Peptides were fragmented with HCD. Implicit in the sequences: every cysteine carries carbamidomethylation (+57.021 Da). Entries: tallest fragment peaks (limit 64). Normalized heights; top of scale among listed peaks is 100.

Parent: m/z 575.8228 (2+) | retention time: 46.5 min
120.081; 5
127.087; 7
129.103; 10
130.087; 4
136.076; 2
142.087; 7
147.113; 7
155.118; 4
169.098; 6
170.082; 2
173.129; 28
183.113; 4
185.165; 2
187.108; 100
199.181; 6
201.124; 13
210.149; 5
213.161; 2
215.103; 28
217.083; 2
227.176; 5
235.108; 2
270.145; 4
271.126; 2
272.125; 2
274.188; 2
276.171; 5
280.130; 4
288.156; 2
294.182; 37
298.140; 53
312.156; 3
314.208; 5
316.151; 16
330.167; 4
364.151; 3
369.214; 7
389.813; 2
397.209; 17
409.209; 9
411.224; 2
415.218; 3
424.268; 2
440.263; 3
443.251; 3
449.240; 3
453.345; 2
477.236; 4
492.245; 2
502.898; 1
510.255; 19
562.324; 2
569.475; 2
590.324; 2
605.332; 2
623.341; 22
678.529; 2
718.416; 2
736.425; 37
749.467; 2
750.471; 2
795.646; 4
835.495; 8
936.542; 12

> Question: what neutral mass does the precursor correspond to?
It is 1149.631 Da, since (m/z − 1.00728) × 2 gives that value.

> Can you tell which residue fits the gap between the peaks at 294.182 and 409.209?
The distance between the peaks is 115.027, which fits the residue mass of aspartate (D), 115.027.

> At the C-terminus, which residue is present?
That is lysine (K).

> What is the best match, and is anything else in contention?
N[Deamidated]VTVIITDFK
Certainty: 99%
Runners-up: none

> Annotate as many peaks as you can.
immonium F 120.08, y1-H2O 129.10, y1-NH3 130.09, y1 147.11, internal VT-CO 173.13, internal VT-H2O 183.11, internal VI-CO 185.17, a2 187.11, internal II-CO 199.18, internal VT 201.12, internal VI 213.16, b2 215.10, internal TD 217.08, internal II 227.18, y2-H2O 276.17, a3 288.16, y2 294.18, b3-H2O 298.14, internal ITD-H2O 312.16, internal TVI 314.21, b3 316.15, internal ITD 330.17, internal TDF 364.15, b4-H2O 397.21, y3 409.21, b4 415.22, internal IITD 443.25, internal ITDF 477.24, y4-H2O 492.25, y4 510.26, y5-H2O 605.33, y5 623.34, y6-H2O 718.42, y6 736.43, y7 835.50, y8 936.54

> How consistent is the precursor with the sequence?
Calculated m/z: 575.8213; error: +2.5 ppm.